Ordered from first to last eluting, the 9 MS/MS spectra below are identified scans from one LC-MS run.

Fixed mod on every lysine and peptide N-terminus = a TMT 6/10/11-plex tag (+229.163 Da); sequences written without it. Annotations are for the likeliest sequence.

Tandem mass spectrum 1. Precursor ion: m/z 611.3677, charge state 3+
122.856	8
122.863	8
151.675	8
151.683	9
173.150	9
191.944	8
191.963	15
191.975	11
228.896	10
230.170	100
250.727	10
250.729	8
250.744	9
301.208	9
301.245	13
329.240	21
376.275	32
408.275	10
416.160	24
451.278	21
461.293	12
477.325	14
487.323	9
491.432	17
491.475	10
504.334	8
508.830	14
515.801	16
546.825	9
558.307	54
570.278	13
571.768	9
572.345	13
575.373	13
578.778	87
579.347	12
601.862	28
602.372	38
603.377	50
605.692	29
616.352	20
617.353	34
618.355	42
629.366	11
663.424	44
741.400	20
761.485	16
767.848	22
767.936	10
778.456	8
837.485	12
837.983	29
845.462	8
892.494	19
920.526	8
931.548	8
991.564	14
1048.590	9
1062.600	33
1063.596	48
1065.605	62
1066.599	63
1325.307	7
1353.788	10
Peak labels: 376.275 (y1), 504.334 (y2), 575.373 (y3), 931.548 (y6), 451.278 (b4^2+), 515.801 (b5^2+), 572.345 (b6^2+), 629.366 (b7^2+), 605.692 (parent-NH3^3+), 230.170 (intact tag)
Possible identities: {"KAQDELNAQK": "probable, 90%"}
Formula: C71[13C]12H141N18[15N]3O24
Bond coverage: 6 of 9

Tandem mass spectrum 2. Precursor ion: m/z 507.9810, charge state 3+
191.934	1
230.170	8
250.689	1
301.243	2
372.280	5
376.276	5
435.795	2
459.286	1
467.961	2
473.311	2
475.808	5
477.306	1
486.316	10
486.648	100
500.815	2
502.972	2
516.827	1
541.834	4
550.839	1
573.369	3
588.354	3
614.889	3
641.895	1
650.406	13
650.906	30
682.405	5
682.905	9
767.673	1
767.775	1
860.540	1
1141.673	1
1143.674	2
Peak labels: 376.276 (y1), 588.354 (y3), 473.311 (y4^2+), 516.827 (y5^2+), 573.369 (y6^2+), 486.648 (parent-CH4SO^3+), 230.170 (intact tag)
Possible identities: {"M[+15.9949]ISKPDK": "probable, 90%"}
Formula: C59[13C]12H123N12[15N]3O18S
Bond coverage: 5 of 6

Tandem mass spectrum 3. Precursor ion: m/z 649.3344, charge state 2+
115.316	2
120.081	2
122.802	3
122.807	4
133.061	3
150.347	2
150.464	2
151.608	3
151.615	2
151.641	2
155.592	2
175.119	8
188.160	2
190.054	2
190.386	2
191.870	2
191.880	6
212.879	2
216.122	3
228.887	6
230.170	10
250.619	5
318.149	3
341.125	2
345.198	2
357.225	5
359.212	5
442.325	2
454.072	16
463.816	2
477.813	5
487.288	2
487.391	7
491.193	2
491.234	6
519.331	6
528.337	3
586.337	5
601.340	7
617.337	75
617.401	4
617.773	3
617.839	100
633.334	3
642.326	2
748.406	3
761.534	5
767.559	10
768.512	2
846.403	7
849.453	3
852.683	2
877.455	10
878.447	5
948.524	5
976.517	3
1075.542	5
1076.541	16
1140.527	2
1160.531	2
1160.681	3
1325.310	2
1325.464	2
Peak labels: 175.119 (y1), 359.212 (b1), 601.340 (b3), 748.406 (b4), 877.455 (b5), 976.517 (b6), 357.225 (y3-CH4SO), 633.334 (y5-CH4SO), 849.453 (a5), 948.524 (a6), 617.337 (parent-CH4SO^2+), 120.081 (imm. F), 230.170 (intact tag), 617.839 (parent-CH4SO^2+ isotope)
Possible identities: {"EIEFEVM[+15.9949]R": "probable, 90%"}
Formula: C54[13C]4H93N12[15N]O18S
Bond coverage: 6 of 7

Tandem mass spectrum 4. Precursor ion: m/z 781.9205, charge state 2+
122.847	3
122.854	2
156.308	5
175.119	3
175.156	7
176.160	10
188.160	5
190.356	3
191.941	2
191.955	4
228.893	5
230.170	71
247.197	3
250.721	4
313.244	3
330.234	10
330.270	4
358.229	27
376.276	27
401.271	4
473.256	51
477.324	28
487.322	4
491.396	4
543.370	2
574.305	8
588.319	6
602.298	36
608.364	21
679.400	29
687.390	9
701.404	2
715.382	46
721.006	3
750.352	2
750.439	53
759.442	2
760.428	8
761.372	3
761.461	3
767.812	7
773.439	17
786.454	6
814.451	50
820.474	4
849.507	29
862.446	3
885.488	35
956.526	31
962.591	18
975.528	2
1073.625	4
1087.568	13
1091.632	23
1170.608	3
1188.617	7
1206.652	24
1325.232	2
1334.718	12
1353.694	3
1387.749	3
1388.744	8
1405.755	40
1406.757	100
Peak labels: 175.119 (y1), 862.446 (y7), 975.528 (y8), 588.319 (b4), 701.404 (b5), 1388.744 (b11), 230.170 (intact tag)
Possible identities: {"GVSDIPTFNEVR": "probable, 90%"}
Formula: C66[13C]4H112N17[15N]O22
Bond coverage: 3 of 11

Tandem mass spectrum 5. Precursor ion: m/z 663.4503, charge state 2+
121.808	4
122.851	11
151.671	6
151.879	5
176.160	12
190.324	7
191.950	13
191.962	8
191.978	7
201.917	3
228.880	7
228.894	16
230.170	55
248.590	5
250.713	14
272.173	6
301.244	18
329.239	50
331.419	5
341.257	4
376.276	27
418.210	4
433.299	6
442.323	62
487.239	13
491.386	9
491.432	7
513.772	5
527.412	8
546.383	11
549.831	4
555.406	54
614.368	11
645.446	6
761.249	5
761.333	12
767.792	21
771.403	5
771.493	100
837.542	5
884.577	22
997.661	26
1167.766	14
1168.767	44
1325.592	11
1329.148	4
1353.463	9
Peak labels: 376.276 (y1), 546.383 (y3), 771.493 (y5), 884.577 (y6), 997.661 (y7), 329.239 (b1), 442.323 (b2), 555.406 (b3), 837.542 (b6), 301.244 (a1), 527.412 (a3), 230.170 (intact tag)
Possible identities: {"VILPQGIK": "confident, 98%"}
Formula: C57[13C]8H114N12[15N]2O14
Bond coverage: 6 of 7

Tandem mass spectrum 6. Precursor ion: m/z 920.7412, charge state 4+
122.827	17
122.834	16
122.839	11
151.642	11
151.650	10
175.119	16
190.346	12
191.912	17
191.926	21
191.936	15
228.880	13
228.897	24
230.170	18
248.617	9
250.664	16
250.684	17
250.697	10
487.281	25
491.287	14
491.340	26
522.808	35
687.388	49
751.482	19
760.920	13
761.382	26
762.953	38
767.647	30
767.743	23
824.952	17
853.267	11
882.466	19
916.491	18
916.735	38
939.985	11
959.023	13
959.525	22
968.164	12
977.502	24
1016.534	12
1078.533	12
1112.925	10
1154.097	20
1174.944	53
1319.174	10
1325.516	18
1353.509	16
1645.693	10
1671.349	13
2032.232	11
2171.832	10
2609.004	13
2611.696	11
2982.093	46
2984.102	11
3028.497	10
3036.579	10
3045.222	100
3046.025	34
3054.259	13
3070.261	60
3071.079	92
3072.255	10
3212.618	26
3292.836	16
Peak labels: 175.119 (y1), 751.482 (y7), 762.953 (y12^2+), 959.023 (y15^2+), 1016.534 (y16^2+), 1154.097 (y18^2+), 522.808 (b5^2+), 687.388 (b8^2+), 760.920 (b9^2+), 824.952 (b10^2+), 882.466 (b11^2+), 1078.533 (b14^2+), 916.491 (parent-NH3^4+), 230.170 (intact tag), 916.735 (parent-NH3^4+ isotope), 959.525 (y15^2+ isotope)
Possible identities: {"DINKDTIDFQDNYDGTEKEPVVLPAR": "probable, 90%"}
Formula: C154[13C]12H262N37[15N]3O53
Bond coverage: 8 of 25

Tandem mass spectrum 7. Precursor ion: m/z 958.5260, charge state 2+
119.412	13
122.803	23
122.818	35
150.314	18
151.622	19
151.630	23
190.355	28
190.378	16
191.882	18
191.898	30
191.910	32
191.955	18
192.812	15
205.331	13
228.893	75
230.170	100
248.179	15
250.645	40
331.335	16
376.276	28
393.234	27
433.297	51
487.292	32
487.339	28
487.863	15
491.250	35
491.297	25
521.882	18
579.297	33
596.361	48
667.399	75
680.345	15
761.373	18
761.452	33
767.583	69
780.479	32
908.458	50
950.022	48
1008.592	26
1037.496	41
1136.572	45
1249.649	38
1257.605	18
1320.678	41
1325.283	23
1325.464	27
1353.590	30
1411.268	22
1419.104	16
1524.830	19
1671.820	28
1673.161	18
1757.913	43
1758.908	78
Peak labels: 376.276 (y1), 433.297 (y2), 596.361 (y3), 667.399 (y4), 780.479 (y5), 1008.592 (y7), 393.234 (b1), 579.297 (b3), 680.345 (b4), 908.458 (b6), 1037.496 (b7), 1136.572 (b8), 1249.649 (b9), 1320.678 (b10), 230.170 (intact tag)
Possible identities: {"YGETLDEVIAYGK": "confident, 99%"}
Formula: C82[13C]8H140N16[15N]2O27
Bond coverage: 10 of 12

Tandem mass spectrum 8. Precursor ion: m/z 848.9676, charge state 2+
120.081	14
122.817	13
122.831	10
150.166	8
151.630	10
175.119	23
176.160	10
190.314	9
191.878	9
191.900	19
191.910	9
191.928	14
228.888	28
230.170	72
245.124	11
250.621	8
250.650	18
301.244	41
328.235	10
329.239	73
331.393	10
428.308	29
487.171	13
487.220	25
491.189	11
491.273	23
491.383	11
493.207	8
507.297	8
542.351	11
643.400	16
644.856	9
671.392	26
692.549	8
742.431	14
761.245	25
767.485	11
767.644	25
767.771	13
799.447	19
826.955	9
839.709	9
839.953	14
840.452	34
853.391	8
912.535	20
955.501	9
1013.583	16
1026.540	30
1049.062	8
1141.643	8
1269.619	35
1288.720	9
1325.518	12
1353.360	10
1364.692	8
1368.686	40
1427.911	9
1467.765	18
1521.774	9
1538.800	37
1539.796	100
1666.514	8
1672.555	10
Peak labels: 175.119 (y1), 955.501 (y8), 1026.540 (y9), 1269.619 (y11), 1368.686 (y12), 329.239 (b1), 428.308 (b2), 542.351 (b3), 671.392 (b4), 742.431 (b5), 799.447 (b6), 912.535 (b7), 1013.583 (b8), 1141.643 (b9), 1288.720 (b10), 245.124 (y2-NH3), 301.244 (a1), 643.400 (a4), 839.953 (parent-H2O^2+), 840.452 (parent-NH3^2+), 120.081 (imm. F), 230.170 (intact tag)
Possible identities: {"VVNEAGLTQFFSR": "confident, 99%"}
Formula: C74[13C]4H122N19[15N]O22
Bond coverage: 11 of 12

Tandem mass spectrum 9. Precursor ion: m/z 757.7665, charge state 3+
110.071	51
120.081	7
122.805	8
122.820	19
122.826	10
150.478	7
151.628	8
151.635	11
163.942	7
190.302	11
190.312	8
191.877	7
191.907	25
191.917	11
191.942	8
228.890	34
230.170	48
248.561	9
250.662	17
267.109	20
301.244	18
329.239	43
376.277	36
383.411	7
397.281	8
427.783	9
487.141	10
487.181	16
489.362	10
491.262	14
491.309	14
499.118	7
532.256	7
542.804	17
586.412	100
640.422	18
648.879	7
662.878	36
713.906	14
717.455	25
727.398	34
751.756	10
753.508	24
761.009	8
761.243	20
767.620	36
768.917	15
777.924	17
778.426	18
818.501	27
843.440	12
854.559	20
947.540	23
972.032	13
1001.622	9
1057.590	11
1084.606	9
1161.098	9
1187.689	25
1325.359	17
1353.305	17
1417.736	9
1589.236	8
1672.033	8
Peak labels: 376.277 (y1), 489.362 (y2), 586.412 (y3), 717.455 (y4), 818.501 (y5), 947.540 (y6), 1084.606 (y7), 542.804 (y7^2+), 1417.736 (y10), 972.032 (y15^2+), 329.239 (b1), 640.422 (b4), 753.508 (b5), 854.559 (b6), 1001.622 (b7), 1187.689 (b9), 662.878 (b10^2+), 727.398 (b11^2+), 777.924 (b12^2+), 843.440 (b13^2+), 768.917 (b12-H2O^2+), 301.244 (a1), 751.756 (parent-H2O^3+), 267.109 (internal-EH), 110.071 (imm. H), 120.081 (imm. F), 230.170 (intact tag), 778.426 (b12^2+ isotope)
Possible identities: {"VPTLLTFGEHETMPLK": "confident, 99%"}
Formula: C99[13C]8H173N21[15N]2O28S
Bond coverage: 12 of 15

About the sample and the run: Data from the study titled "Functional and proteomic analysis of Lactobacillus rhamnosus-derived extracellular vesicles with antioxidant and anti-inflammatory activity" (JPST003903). Sample source (organism): Lacticaseibacillus rhamnosus. The sample: strain: BS-Pro-8 (KCTC 15876BP); material: bacterial vesicles (extracellular vesicles and cell-derived vesicles, pooled); method: TMT 6-plex, nano-LC C18, Orbitrap Exploris 480; tmt channels: extracellular vesicles and cell-derived vesicles. Digestion: trypsin. MS/MS fragmentation: HCD.